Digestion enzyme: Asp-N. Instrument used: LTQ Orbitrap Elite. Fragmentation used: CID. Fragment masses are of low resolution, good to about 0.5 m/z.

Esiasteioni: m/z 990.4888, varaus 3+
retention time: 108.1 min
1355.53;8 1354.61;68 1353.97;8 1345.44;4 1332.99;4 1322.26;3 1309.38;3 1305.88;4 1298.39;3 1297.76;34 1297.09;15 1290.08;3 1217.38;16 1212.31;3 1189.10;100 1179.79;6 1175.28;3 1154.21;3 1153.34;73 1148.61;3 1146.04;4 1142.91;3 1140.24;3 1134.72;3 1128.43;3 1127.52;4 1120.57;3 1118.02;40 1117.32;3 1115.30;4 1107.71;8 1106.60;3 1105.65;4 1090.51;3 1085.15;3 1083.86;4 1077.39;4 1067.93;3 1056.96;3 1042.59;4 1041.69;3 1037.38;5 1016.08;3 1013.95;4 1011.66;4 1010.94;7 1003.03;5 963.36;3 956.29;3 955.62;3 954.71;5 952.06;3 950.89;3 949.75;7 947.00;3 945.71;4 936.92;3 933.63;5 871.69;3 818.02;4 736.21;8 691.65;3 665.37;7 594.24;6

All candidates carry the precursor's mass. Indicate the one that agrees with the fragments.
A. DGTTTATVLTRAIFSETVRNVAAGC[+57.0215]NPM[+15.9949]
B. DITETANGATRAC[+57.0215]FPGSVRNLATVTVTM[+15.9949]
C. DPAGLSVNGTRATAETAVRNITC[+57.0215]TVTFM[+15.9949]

A (DGTTTATVLTRAIFSETVRNVAAGC[+57.0215]NPM[+15.9949]).

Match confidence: confident
Ions assigned: 665.37 y6; 949.75 y9; 1105.65 y10; 1305.88 y12; 1298.39 y24++; 1118.02 b21++; 1153.34 b22++; 1189.10 b23++; 1217.38 b24++; 1297.09 b25++; 1354.61 b26++; 950.89 y9 13C